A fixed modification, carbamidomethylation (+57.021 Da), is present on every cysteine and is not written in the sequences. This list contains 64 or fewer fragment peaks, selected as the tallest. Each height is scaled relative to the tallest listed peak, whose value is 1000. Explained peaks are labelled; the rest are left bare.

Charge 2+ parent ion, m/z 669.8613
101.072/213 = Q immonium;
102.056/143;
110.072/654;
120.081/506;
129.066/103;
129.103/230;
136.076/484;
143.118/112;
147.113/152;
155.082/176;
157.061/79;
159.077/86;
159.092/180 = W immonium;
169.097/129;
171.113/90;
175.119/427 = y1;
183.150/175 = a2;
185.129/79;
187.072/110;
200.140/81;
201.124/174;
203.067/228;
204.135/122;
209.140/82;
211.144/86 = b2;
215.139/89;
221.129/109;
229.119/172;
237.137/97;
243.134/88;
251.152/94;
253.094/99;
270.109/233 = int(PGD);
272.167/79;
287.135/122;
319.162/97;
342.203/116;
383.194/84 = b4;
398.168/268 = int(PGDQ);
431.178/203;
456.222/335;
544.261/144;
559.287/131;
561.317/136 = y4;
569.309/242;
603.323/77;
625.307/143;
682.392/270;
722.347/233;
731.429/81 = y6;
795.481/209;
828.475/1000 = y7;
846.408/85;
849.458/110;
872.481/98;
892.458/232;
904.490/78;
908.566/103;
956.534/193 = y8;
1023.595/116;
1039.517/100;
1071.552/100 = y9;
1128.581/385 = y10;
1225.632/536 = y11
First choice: LPGDQPAVSWLR (confidence 0.99)
Modified residues: none | Elemental formula: C61H95N17O17 | Calculated monoisotopic mass: 1337.7092 Da | Error: -0.8 ppm | Share of listed intensity explained: 34% | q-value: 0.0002 | Precursor neutral mass: 1337.708 Da

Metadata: Sampled organism(s): Streptomyces rimosus subsp. rimosus. Sample conditions: material: cells. Digestion of the proteins employed trypsin. Instrument = Q Exactive HF. The peak lists were processed by MaxQuant, which moves fragments of known charge to their 1+ m/z.